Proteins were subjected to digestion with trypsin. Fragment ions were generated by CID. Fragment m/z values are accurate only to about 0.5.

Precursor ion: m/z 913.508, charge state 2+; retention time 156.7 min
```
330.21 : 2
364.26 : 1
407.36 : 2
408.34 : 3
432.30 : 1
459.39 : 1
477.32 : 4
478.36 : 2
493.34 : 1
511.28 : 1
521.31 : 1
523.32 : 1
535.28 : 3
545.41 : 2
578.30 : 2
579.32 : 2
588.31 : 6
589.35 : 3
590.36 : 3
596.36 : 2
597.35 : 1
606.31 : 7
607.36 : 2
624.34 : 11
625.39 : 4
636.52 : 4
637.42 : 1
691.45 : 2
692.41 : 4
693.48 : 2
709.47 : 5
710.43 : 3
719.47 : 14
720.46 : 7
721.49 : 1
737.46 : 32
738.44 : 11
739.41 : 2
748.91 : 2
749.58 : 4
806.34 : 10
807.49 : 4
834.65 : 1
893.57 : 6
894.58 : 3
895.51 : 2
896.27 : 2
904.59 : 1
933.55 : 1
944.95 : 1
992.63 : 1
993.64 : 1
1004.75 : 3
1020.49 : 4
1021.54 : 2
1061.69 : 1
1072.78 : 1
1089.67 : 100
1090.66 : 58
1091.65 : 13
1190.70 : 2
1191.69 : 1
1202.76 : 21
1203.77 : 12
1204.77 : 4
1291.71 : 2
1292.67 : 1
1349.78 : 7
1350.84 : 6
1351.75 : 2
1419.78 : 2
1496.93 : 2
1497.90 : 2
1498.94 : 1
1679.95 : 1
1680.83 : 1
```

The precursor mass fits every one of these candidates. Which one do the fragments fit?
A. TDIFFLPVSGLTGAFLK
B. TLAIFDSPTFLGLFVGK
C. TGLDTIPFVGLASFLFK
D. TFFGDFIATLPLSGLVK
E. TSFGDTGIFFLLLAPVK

Best fit: A
Matched b and y ion counts: 25 for A, 2 for B, 6 for C, 1 for D and 1 for E.

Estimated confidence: 0.99
Marked peaks:
mz,ion
477.32,b4
535.28,y5
545.41,y11^2+
596.36,a5
606.31,b5-H2O
624.34,b5
625.39,b5 isotope
636.52,y6
637.42,y6 isotope
709.47,a6
719.47,b6-H2O
720.46,b6-H2O isotope
737.46,b6
738.44,b6 isotope
748.91,y14^2+
749.58,y7
806.34,y8 or a7
893.57,y9
894.58,y9 isotope
933.55,b8
1020.49,b9
1021.54,b9 isotope
1089.67,y11
1090.66,y11 isotope
1190.70,b11
1191.69,b11 isotope
1202.76,y12
1203.77,y12 isotope
1291.71,b12
1292.67,b12 isotope
1349.78,y13
1350.84,y13 isotope
1419.78,b14
1679.95,b16
1680.83,b16 isotope